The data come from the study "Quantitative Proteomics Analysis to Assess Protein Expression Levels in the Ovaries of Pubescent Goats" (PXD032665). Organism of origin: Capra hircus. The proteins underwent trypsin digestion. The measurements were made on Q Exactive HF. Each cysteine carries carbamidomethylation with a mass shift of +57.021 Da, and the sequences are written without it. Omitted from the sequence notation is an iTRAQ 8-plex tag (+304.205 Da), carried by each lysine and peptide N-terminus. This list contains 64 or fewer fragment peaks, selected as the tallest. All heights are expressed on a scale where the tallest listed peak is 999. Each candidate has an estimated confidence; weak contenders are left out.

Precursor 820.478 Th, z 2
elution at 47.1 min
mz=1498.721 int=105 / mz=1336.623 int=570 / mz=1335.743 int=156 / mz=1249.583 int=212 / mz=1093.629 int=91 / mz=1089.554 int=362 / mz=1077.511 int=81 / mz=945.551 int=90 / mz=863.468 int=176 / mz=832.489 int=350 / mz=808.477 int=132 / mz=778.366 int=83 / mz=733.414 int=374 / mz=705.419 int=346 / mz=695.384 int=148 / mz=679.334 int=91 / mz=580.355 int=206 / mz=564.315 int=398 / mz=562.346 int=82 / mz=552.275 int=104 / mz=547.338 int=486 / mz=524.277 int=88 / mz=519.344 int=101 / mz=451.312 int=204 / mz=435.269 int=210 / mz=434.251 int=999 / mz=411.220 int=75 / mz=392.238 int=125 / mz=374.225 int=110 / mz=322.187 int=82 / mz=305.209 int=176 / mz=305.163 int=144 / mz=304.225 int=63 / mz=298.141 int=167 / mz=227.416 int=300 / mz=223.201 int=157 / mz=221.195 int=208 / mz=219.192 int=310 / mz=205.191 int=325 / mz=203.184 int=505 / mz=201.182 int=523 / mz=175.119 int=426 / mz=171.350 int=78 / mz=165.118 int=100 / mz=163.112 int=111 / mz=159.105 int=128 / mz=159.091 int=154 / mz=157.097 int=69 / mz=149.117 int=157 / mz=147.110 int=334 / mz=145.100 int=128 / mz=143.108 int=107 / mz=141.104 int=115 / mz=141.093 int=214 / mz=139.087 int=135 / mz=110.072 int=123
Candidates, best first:
1. ELWVIDEK: 0.99
Molecular formula: C62[13C]14H122N16[15N]2O21; Matched intensity: 33%; Backbone bonds with an ion: 7 of 7; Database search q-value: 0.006; From protein: Electron transfer flavoprotein-ubiquinone oxidoreductase (ETFDH, A0A452FRH5); Protein positions: 277-284; Protein's organism: Capra hircus; Precursor neutral mass: 1638.941 Da
Assignments:
mz=1498.721 int=105 [?] / mz=1336.623 int=570 [?] / mz=1335.743 int=156 [?] / mz=1249.583 int=212 [?] / mz=1093.629 int=91 [y(6)] / mz=1089.554 int=362 [?] / mz=1077.511 int=81 [?] / mz=945.551 int=90 [b(5)] / mz=863.468 int=176 [?] / mz=832.489 int=350 [b(4)] / mz=808.477 int=132 [y(4)] / mz=778.366 int=83 [?] / mz=733.414 int=374 [b(3)] / mz=705.419 int=346 [a(3)] / mz=695.384 int=148 [y(3)] / mz=679.334 int=91 [?] / mz=580.355 int=206 [y(2)] / mz=564.315 int=398 [?] / mz=562.346 int=82 [y(2)-H2O] / mz=552.275 int=104 [?] / mz=547.338 int=486 [b(2)] / mz=524.277 int=88 [?] / mz=519.344 int=101 [a(2)] / mz=451.312 int=204 [y(1)] / mz=435.269 int=210 [?] / mz=434.251 int=999 [b(1)] / mz=411.220 int=75 [?] / mz=392.238 int=125 [?] / mz=374.225 int=110 [?] / mz=322.187 int=82 [?] / mz=305.209 int=176 [intact tag] / mz=305.163 int=144 [?] / mz=304.225 int=63 [?] / mz=298.141 int=167 [?] / mz=227.416 int=300 [?] / mz=223.201 int=157 [?] / mz=221.195 int=208 [?] / mz=219.192 int=310 [?] / mz=205.191 int=325 [?] / mz=203.184 int=505 [?] / mz=201.182 int=523 [?] / mz=175.119 int=426 [?] / mz=171.350 int=78 [?] / mz=165.118 int=100 [?] / mz=163.112 int=111 [?] / mz=159.105 int=128 [?] / mz=159.091 int=154 [immonium W] / mz=157.097 int=69 [?] / mz=149.117 int=157 [?] / mz=147.110 int=334 [?] / mz=145.100 int=128 [?] / mz=143.108 int=107 [?] / mz=141.104 int=115 [?] / mz=141.093 int=214 [?] / mz=139.087 int=135 [?] / mz=110.072 int=123 [?]